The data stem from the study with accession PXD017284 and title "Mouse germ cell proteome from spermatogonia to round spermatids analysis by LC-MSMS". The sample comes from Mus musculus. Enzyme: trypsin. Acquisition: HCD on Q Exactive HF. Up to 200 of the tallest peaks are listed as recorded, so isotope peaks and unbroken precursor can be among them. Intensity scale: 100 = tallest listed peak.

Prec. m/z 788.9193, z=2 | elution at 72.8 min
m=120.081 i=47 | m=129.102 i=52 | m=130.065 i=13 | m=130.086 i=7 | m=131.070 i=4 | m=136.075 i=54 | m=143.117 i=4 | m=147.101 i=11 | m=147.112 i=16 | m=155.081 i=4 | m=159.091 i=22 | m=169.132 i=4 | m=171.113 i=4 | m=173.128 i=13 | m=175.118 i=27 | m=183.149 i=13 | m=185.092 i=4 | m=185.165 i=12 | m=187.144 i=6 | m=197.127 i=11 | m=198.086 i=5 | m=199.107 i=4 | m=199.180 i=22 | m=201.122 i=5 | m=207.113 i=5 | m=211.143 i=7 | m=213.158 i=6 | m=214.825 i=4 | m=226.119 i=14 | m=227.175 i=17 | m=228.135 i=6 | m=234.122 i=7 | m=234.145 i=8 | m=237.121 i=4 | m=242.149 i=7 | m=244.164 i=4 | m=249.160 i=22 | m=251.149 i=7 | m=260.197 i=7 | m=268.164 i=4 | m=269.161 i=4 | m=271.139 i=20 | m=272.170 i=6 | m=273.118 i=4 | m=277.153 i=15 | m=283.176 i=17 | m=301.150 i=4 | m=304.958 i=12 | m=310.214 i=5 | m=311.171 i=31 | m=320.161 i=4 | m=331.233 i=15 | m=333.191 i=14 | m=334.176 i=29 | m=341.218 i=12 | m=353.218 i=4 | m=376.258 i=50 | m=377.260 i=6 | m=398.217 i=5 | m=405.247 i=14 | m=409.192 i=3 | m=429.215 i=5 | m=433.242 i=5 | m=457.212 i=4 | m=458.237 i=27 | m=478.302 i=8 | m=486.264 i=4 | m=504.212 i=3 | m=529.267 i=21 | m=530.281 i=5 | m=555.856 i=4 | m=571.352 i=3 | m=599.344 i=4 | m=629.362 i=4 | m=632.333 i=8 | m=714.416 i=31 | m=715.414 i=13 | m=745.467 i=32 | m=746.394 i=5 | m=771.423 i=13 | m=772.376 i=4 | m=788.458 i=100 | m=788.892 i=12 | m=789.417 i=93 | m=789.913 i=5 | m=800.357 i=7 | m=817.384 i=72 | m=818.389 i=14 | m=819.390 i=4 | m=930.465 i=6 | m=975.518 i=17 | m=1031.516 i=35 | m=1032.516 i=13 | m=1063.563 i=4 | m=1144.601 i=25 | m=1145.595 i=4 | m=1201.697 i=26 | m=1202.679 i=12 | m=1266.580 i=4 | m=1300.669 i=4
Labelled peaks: 175.118 is y1, 817.384 is y7, 409.192 is y7^2, 930.465 is y8, 1031.516 is y9, 1144.601 is y10, 277.153 is b2, 334.176 is b3, 433.242 is b4, 800.357 is y7-17, 629.362 is b6-18, 249.160 is a2, 405.247 is a4, 320.161 is int. YGV, 136.075 is imm. Y, 818.389 is y7 isotope, 819.390 is y7 2nd isotope, 1032.516 is y9 isotope, 1145.595 is y10 isotope
Peptide candidates:
1. LYGVITLPPSMTER	high
Theoretical neutral mass: 1575.8331 Da | Bonds covered: 7 of 13 | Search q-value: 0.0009 | Protein match: Dedicator of cytokinesis protein 5 (Dock5, B2RY04) | Residues: 1636-1649 | Measured neutral mass: 1575.824 Da